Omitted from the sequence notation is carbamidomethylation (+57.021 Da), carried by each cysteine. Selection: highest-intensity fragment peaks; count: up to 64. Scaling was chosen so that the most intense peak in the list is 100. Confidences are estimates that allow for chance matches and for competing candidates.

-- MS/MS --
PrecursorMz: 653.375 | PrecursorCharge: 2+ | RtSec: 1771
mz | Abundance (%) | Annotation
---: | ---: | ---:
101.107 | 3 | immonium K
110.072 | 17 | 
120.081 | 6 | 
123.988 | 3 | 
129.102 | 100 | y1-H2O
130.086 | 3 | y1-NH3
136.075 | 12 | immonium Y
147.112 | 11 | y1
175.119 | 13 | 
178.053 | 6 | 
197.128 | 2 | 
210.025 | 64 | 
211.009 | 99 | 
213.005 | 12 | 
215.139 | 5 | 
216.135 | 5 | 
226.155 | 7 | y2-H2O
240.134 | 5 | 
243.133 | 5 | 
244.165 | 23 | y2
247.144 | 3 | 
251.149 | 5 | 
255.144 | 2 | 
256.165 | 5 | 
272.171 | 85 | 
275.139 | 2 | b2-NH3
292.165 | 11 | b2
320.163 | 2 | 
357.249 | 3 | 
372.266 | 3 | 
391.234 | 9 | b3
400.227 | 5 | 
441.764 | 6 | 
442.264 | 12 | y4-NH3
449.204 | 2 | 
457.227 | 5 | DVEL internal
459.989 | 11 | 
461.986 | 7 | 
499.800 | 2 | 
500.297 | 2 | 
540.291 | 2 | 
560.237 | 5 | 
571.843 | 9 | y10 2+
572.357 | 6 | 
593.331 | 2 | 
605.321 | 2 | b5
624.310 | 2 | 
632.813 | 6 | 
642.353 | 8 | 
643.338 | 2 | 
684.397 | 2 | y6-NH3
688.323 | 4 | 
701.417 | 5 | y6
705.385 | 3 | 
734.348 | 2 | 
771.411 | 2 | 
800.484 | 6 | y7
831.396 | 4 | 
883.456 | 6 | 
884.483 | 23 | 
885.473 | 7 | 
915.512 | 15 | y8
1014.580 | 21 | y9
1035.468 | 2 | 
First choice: YKVDVELSKPK (confidence 0.99)
PTMs: none
Chemical formula: C60H100N14O18
Theoretical neutral mass: 1304.7340 Da
Share of listed intensity explained: 35%
Backbone bonds with an ion: 7 of 10
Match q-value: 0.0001
Precursor neutral mass: 1304.735 Da

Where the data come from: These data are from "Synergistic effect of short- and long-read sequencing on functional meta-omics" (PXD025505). The study compares short-read, long-read and hybrid metagenomic assemblies for gene and protein prediction. For one human fecal sample from a healthy volunteer, metatranscriptomic and metaproteomic data were used to check the metagenome-based protein predictions. The single metaproteomic run is searched against the predicted protein databases. Digestion enzyme: trypsin. Source instrument: Q Exactive HF.